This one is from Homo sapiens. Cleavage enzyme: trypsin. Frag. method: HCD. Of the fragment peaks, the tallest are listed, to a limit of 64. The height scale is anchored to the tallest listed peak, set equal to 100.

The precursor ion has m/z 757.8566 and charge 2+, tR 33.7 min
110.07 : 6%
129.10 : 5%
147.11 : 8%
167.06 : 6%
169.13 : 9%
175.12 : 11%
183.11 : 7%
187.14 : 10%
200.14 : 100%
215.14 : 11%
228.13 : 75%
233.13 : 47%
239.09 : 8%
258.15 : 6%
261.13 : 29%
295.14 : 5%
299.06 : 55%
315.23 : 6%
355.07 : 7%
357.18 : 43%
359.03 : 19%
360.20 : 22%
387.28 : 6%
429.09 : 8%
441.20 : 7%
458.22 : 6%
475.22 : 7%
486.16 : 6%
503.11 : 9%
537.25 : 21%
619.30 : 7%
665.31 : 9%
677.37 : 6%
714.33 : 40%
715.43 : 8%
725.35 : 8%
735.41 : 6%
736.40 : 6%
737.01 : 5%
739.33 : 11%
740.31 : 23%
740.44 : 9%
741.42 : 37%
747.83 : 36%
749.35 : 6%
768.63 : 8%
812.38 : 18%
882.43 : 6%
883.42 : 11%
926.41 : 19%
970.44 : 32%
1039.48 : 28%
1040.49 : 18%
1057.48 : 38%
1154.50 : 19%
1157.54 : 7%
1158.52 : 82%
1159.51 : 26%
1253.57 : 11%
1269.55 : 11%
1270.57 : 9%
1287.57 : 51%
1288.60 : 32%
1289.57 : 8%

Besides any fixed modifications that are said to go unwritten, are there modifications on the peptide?
Yes. Modification(s): deamidation on Q13.

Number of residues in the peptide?
14 residues.

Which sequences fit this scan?
NLETSSAFQSSSQ[Deamidated]K
ID confidence: 0.90
Other possibilities: none

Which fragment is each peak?
129.10 → y1-H2O
147.11 → y1
200.14 → a2
228.13 → b2
258.15 → y2-H2O
357.18 → b3
441.20 → b4-NH3
458.22 → b4
537.25 → y5
665.31 → y6
812.38 → y7
883.42 → y8
970.44 → y9
1039.48 → y10-H2O
1057.48 → y10
1158.52 → y11
1287.57 → y12

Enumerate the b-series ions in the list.
b2, b3 and b4.